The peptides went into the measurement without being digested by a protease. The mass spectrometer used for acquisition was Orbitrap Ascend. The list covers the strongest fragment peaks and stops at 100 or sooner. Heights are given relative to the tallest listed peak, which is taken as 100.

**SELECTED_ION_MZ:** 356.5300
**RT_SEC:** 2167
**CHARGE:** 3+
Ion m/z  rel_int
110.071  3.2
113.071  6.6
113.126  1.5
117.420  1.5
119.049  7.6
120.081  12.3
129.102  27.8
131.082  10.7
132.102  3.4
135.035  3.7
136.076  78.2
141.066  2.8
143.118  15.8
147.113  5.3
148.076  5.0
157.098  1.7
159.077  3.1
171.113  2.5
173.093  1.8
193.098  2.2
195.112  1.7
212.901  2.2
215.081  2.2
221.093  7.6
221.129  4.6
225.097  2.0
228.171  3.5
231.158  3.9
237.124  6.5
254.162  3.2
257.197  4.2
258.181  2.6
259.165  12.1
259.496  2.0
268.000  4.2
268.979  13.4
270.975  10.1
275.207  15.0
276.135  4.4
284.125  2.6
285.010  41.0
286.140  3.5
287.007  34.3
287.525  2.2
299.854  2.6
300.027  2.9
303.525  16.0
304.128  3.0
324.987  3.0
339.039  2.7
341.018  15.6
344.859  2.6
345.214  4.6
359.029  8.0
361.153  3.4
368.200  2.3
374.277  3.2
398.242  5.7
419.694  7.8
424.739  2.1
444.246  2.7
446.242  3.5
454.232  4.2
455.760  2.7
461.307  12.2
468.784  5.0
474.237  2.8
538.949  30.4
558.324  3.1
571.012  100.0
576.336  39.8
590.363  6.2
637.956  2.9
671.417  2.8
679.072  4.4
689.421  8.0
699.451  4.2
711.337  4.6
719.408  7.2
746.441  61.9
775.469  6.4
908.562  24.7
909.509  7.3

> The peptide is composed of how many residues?
Residues: 10.

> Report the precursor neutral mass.
1066.568 Da = 3 × (m/z − 1.00728).

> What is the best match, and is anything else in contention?
* GTYGLDSVKK | very high, 99%

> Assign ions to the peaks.
129.102: y_1-18, 131.082: a_2, 136.076: imm. Y, 141.066: b_2-18, 147.113: y_1, 159.077: b_2, 231.158: y_4^2+, 257.197: y_2-18, 258.181: y_2-17, 275.207: y_2, 286.140: internal GLD, 304.128: b_3-18, 345.214: y_6^2+, 361.153: b_4-18, 374.277: y_3, 461.307: y_4, 474.237: b_5-18, 558.324: y_5-18, 576.336: y_5, 689.421: y_6, 746.441: y_7, 909.509: y_8